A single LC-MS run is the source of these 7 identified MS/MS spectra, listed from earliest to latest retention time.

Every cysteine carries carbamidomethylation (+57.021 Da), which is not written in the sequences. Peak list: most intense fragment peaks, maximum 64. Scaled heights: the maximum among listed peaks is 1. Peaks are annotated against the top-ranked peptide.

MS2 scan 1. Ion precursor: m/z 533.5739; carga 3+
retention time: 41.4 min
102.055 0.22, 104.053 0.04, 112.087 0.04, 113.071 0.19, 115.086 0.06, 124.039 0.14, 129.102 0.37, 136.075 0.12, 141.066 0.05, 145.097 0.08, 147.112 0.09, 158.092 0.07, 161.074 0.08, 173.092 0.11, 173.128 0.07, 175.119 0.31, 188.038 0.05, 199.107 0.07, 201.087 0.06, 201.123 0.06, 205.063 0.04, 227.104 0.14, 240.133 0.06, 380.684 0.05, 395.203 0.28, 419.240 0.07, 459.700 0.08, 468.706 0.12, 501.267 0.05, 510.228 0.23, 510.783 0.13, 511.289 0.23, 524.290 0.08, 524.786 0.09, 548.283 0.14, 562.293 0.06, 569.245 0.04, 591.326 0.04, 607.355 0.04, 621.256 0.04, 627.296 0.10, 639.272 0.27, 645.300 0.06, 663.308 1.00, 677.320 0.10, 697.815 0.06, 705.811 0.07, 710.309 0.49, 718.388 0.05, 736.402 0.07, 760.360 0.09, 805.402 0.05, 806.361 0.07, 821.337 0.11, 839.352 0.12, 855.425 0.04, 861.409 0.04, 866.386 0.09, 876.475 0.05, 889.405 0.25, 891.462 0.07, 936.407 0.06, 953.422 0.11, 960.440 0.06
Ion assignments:
y1 +R 175.119
y3 +GY 395.203
y4 +D 510.228
y5 +E 639.272
y6 +A 710.309
y7 +E 839.352
y8 +P 936.407
y8²⁺ 468.706
b3 +RVY 419.240
b4 +E 548.283
b5 +D 663.308
b6 +P 760.360
b6²⁺ 380.684
b7 +E 889.405
b8 +A 960.440
y1-NH3 158.092
y5-H2O 621.256
y7-H2O 821.337
y8-H2O²⁺ 459.700
b5-H2O 645.300
a7 861.409
internal EA-CO 173.092
internal PE-CO 199.107
internal EA 201.087
internal PE 227.104
imm E 102.055
imm R-NH3 112.087
imm Y 136.075
Call: RVYEDPEAEDGYR (99%)
Matched intensity: 60%
Neutral mass: 1597.700 Da

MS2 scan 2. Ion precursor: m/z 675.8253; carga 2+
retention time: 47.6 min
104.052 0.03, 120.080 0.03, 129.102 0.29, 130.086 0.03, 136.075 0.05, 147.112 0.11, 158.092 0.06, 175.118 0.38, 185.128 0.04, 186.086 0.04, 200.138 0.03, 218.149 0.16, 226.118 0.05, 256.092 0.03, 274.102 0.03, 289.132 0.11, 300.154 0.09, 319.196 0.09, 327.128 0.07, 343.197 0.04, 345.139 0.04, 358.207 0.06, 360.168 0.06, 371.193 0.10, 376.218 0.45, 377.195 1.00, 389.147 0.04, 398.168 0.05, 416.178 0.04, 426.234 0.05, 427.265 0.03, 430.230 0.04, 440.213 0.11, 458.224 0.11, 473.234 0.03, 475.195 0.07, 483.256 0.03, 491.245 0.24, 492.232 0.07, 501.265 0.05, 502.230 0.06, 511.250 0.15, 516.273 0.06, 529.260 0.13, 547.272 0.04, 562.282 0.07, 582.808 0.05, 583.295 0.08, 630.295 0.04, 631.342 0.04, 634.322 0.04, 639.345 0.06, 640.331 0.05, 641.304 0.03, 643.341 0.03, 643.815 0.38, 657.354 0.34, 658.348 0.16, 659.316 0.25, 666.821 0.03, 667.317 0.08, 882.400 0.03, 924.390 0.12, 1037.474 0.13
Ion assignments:
y1 +K 147.112
y8 924.390
y9 +L 1037.474
y10²⁺ +K 583.295
b2 +AN 186.086
b4 +KL 427.265
y1-H2O 129.102
y1-NH3 130.086
a2 158.092
prec-H2O²⁺ 666.821
prec-NH3²⁺ 667.317
imm F 120.080
Call: ANKLDDAEEAFK (85%) / none of these (15%)
Matched intensity: 15%
Neutral mass: 1349.636 Da

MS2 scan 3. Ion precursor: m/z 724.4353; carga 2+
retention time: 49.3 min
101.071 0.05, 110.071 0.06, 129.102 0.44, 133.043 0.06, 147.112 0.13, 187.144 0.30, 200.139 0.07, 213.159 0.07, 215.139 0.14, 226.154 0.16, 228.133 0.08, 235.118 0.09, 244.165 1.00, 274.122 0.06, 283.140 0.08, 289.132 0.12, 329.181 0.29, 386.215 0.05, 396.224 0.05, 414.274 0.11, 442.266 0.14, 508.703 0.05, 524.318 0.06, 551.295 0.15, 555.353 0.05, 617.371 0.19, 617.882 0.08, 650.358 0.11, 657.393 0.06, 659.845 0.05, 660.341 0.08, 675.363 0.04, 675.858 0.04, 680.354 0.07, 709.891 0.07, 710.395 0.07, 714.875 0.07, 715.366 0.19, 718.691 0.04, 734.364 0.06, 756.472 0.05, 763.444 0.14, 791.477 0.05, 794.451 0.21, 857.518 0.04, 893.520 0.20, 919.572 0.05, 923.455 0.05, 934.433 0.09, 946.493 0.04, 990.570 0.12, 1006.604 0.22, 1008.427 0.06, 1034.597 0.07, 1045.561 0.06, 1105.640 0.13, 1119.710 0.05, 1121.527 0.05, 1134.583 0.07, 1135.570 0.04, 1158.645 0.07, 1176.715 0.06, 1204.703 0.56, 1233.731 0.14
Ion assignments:
y1 +K 147.112
y2 +P 244.165
y4 +AV 414.274
y6 +KD 657.393
y7 +H 794.451
y8 +V 893.520
y9 +L 1006.604
y11 +NI 1233.731
y11²⁺ 617.371
b2 +TI 215.139
b3 +N 329.181
b4 +I 442.266
b5 +L 555.353
b7 +VH 791.477
b8 +K 919.572
b9 +D 1034.597
b10 +A 1105.640
b11 +V 1204.703
y1-H2O 129.102
y2-H2O 226.154
a2 187.144
a11 1176.715
internal IN-CO 200.139
internal LV 213.159
internal IN 228.133
imm H 110.071
Call: TINILVHKDAVPK (99%)
Matched intensity: 64%
Neutral mass: 1446.856 Da

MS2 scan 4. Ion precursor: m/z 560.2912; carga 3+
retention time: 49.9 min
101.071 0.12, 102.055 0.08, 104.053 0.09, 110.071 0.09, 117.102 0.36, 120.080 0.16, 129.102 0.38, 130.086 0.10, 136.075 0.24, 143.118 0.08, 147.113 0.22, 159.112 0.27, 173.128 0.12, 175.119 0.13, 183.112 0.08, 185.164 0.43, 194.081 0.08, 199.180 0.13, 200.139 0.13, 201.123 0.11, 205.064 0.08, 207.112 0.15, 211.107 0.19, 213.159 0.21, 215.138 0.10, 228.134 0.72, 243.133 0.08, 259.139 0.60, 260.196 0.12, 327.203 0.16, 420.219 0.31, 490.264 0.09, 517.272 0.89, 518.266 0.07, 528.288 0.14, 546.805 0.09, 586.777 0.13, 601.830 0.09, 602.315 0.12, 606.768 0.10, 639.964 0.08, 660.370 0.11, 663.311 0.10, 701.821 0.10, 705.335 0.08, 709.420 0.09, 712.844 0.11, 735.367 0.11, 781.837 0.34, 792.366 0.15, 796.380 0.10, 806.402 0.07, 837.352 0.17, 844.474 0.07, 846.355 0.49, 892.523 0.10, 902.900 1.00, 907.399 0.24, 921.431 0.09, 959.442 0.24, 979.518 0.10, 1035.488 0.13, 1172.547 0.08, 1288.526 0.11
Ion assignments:
y1 +K 147.113
y2 +I 260.196
y6 735.367
y7 +A 806.402
b2 +VT 201.123
b6 602.315
y1-H2O 129.102
y1-NH3 130.086
b2-H2O 183.112
b14-NH3²⁺ 701.821
a2 173.128
imm Q 101.071
imm M 104.053
Call: VTGTKDGITATQMDIK (90%)
Matched intensity: 14%
Neutral mass: 1677.852 Da

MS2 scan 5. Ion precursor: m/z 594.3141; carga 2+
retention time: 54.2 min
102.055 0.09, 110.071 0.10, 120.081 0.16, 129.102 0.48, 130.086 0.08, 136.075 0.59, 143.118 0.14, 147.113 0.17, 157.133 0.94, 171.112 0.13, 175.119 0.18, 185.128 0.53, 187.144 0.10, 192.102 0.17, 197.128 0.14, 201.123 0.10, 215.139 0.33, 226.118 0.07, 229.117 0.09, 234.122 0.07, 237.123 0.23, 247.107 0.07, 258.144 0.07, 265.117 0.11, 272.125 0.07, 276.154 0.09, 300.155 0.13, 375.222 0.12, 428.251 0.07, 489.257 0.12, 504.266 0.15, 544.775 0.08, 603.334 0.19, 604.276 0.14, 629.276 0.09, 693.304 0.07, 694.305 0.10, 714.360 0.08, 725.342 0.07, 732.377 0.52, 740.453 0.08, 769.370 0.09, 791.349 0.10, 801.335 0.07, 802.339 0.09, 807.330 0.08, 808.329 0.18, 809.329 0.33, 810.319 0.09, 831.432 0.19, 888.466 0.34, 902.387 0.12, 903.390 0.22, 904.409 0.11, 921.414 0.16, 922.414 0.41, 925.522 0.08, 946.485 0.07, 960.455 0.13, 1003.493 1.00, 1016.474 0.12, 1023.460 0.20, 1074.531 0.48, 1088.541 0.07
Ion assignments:
y1 +K 147.113
y2 +E 276.154
y3 +V 375.222
y4 +E 504.266
y5 +V 603.334
y6 +E 732.377
y8 +GV 888.466
y9 +D 1003.493
y10 +A 1074.531
b2 +LA 185.128
b3 +D 300.155
y1-H2O 129.102
y1-NH3 130.086
y2-H2O 258.144
y6-H2O 714.360
a2 157.133
internal VE-CO 201.123
internal VE 229.117
internal DGV 272.125
imm E 102.055
Call: LADGVEVEVEK (99%)
Matched intensity: 48%
Neutral mass: 1186.614 Da

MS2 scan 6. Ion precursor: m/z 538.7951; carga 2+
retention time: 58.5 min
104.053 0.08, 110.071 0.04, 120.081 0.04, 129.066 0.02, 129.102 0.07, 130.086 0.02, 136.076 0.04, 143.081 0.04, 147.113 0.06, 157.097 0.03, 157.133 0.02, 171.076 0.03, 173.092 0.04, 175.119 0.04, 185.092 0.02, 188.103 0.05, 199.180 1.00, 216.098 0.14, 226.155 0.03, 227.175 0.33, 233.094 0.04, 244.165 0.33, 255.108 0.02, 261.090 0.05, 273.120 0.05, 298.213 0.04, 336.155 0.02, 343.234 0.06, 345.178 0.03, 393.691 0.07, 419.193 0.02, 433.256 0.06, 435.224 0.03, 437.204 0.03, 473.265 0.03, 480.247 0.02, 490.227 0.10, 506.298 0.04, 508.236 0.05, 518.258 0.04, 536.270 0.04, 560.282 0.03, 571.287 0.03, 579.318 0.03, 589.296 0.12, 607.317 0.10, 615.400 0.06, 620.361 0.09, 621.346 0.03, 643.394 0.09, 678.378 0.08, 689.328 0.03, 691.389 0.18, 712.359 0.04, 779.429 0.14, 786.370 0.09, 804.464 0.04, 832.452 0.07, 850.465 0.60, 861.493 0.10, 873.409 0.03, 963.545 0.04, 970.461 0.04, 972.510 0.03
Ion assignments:
y1 +R 175.119
y7 691.389
y8 +I 804.464
y9 +G 861.493
b2 +NT 216.098
b3 +G 273.120
b7 571.287
y10-NH3²⁺ 473.265
b3-H2O 255.108
a2 188.103
imm F 120.081
Call: NTGIAGGFIAR (99%)
Matched intensity: 13%
Neutral mass: 1075.576 Da
Further peaks fit a co-eluting peptide: LIATATYVPK (2+, m/z 538.82): y1 147.113, b2 227.175, y2 244.165, b3 298.213, y3 343.234, y4 506.298, y6 678.378, y7 779.429, y8 850.465, y9 963.545

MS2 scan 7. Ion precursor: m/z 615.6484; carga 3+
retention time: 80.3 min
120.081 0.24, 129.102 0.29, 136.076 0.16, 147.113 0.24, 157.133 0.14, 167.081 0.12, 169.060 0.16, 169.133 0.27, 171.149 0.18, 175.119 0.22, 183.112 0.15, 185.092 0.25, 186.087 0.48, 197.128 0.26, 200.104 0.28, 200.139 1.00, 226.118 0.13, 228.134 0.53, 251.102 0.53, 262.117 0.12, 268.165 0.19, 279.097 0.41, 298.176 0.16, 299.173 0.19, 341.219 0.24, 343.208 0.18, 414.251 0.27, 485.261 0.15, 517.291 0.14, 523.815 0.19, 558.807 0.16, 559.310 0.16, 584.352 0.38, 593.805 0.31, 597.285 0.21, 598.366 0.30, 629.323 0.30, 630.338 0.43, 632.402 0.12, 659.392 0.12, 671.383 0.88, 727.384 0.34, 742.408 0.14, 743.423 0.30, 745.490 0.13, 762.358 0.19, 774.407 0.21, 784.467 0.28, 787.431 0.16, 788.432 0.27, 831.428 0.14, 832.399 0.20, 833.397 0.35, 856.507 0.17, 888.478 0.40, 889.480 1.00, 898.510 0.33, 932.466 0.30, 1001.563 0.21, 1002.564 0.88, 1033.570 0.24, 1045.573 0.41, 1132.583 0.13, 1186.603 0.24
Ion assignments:
y1 +K 147.113
y11 1186.603
y11²⁺ 593.805
y12²⁺ +A 629.323
y14²⁺ +PV 727.384
y14³⁺ 485.261
b2 +DY 279.097
y1-H2O 129.102
a2 251.102
imm Y 136.076
Call: DYIPVAPAAHYLCGGIK (90%)
Matched intensity: 16%
Neutral mass: 1843.923 Da
Further peaks fit a co-eluting peptide: NLLTEEILQR (2+, m/z 614.85): y1 175.119, b2 228.134, b3 341.219, y6 787.431, y7 888.478, y8 1001.563

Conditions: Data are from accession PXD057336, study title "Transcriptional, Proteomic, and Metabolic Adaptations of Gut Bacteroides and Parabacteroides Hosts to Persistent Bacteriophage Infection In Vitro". Protease used: trypsin. Instrument: Orbitrap Exploris 480 (fragmentation by HCD).